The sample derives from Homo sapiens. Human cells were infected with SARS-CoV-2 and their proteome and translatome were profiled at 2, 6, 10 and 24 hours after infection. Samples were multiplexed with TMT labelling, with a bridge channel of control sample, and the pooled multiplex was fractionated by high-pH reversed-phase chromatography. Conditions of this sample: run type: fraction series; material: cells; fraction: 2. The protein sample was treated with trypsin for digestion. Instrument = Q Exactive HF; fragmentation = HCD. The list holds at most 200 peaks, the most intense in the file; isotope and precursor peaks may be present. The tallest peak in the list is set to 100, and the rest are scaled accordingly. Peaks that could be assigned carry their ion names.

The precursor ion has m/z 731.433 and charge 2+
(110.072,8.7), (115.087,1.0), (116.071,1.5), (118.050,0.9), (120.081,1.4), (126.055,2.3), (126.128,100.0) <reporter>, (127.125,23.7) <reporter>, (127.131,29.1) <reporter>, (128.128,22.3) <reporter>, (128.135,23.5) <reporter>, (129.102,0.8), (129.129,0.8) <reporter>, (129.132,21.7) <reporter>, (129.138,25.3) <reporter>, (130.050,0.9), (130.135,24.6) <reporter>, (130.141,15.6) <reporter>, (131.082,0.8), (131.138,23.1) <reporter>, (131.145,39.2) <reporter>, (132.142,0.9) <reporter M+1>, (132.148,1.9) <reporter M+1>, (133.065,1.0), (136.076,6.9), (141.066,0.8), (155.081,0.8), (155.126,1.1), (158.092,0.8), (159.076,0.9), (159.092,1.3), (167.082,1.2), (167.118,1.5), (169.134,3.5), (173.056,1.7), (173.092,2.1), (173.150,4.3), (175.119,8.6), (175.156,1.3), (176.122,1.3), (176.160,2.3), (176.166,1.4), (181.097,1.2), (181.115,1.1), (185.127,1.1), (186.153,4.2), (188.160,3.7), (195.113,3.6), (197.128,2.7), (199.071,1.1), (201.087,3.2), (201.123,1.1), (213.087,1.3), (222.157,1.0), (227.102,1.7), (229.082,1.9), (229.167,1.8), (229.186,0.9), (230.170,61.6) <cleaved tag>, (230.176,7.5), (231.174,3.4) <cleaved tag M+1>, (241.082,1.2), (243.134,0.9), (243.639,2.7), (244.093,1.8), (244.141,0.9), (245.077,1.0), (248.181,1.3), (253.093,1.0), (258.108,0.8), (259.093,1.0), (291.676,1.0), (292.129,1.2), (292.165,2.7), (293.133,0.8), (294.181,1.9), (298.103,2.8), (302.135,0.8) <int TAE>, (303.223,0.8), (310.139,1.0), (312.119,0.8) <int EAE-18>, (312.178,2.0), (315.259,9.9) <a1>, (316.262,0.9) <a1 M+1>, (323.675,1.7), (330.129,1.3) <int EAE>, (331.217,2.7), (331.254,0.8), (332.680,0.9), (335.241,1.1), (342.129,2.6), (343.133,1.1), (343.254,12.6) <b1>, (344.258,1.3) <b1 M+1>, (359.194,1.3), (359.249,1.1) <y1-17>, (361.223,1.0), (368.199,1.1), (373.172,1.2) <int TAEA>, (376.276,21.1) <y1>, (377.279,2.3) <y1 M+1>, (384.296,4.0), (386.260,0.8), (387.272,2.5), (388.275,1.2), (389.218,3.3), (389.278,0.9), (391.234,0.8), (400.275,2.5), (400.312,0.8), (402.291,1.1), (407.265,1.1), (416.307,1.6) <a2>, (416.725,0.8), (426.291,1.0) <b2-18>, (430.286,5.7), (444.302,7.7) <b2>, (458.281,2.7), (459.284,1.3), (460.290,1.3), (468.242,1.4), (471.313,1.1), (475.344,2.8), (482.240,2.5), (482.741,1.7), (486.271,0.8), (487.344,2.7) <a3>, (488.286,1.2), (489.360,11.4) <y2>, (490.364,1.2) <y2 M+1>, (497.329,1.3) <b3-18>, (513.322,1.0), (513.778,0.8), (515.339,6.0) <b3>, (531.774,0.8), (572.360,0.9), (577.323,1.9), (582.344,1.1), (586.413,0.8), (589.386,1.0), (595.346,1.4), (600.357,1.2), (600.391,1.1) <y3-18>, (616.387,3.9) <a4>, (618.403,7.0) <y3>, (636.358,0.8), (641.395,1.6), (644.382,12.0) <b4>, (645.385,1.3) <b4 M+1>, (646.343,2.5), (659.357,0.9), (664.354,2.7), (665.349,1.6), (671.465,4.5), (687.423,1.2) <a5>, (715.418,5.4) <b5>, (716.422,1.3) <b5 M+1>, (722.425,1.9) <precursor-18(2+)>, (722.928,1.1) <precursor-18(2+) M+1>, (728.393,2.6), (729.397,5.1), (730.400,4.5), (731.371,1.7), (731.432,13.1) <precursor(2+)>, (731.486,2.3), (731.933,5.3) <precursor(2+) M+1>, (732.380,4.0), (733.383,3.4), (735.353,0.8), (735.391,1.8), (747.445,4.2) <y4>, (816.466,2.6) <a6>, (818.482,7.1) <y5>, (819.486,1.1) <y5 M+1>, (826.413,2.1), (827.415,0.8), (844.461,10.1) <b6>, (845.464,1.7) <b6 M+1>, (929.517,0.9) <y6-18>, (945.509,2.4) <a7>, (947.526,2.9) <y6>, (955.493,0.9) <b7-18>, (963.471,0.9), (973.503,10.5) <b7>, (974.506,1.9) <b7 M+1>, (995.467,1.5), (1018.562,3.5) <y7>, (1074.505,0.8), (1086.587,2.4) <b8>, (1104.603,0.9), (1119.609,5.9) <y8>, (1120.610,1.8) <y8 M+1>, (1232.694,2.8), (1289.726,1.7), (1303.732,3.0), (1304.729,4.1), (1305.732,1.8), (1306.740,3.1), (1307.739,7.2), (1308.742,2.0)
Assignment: (tmt)-LTAEAEELK(tmt)
Probability correct: 0.99
Mods: a TMT 6/10/11-plex tag on the N-terminus and a TMT 6/10/11-plex tag on K9; Matched intensity: 70%; Bonds covered: 8 of 8; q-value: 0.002; Source protein: Sterol O-acyltransferase 1 (SOAT1, P35610); Taxon: Homo sapiens; Order taken from the database: none